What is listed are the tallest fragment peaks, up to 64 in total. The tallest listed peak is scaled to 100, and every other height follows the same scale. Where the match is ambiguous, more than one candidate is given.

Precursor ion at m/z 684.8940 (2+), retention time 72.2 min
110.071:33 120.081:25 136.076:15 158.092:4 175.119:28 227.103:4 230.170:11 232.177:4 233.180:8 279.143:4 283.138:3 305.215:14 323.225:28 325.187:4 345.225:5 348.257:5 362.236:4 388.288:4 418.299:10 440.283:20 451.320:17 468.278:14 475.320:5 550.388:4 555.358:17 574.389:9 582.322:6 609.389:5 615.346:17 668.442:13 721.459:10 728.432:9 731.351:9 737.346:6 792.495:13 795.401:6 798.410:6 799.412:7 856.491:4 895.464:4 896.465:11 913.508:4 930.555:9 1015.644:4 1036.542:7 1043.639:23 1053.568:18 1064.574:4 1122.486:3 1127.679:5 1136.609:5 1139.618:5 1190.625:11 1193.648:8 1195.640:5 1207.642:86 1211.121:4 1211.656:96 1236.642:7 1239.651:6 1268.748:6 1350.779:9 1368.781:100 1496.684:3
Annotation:
  175.119 y1+ +R
  795.401 y7+
  362.236 b1+ +(tmtpro)-G
  475.320 b2+ +L
  574.389 b3+ +V
  721.459 b4+ +F
  792.495 b5+ +A
  158.092 y1-NH3+
  1368.781 prec+
  120.081 Imm-F
  305.215 cleaved tag
Candidate peptides:
1) (tmtpro)-GLVFAISSDR, 90%
Calculated mass: 1367.7734 Da
Precursor mass error: +0.1 ppm
Cleavages seen: 6 of 9
From protein: Serine/threonine-protein kinase DCLK2 (Dclk2, Q5MPA9)
Location: 86-95
Species: Rattus norvegicus

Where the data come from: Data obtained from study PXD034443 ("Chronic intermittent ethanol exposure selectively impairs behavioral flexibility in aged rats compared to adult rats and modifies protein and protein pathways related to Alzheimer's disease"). In terms of species, the sample is from Rattus norvegicus. Sample details: material: hippocampus; time: aged (70 weeks old at start); tmt mix: ethanol gavage and water gavage rats; fraction: 14. The peptides come from proteins digested with trypsin. The instrument in this experiment was Q Exactive HF.